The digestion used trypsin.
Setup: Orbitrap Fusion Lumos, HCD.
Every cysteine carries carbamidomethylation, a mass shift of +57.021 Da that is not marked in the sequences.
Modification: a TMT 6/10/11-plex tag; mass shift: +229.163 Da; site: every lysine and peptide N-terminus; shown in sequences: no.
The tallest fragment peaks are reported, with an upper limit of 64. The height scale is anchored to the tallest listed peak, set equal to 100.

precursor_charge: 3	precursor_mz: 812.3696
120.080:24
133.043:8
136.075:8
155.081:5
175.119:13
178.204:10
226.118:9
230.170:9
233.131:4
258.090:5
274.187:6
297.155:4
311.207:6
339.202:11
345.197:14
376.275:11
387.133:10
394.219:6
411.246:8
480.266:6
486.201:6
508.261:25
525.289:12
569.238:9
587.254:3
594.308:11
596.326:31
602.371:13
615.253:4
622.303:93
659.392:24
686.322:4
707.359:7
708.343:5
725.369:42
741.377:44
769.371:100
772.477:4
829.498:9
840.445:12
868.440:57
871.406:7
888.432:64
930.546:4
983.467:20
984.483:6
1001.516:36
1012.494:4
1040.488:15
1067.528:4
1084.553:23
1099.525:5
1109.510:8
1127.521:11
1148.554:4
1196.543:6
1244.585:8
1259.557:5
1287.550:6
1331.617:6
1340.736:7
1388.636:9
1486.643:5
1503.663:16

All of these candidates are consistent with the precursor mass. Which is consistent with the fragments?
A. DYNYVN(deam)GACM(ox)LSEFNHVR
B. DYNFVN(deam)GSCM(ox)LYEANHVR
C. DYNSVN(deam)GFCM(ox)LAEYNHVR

Chosen: B (DYNFVN(deam)GSCM(ox)LYEANHVR).

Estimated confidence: 99%
Ion assignments:
ion	m/z
F immonium	120.080
C(cam) immonium	133.043
Y immonium	136.075
y1	175.119
intact tag	230.170
y2	274.187
b1	345.197
y3-NH3	394.219
y3	411.246
a2	480.266
b2	508.261
y4	525.289
a3	594.308
y5	596.326
b3	622.303
y6-H2O	707.359
y6-NH3	708.343
y6	725.369
a4	741.377
b4	769.371
a5	840.445
b5	868.440
y7-NH3	871.406
y7	888.432
b6	983.467
y8-NH3	984.483
y8	1001.516
a7	1012.494
b7	1040.488
y9-CH4SO	1084.553
a8	1099.525
b8-H2O	1109.510
b8	1127.521
y9	1148.554
y10-CH4SO	1244.585
a9	1259.557
b9	1287.550
y11-CH4SO	1331.617
y12-CH4SO	1388.636
y13-CH4SO	1503.663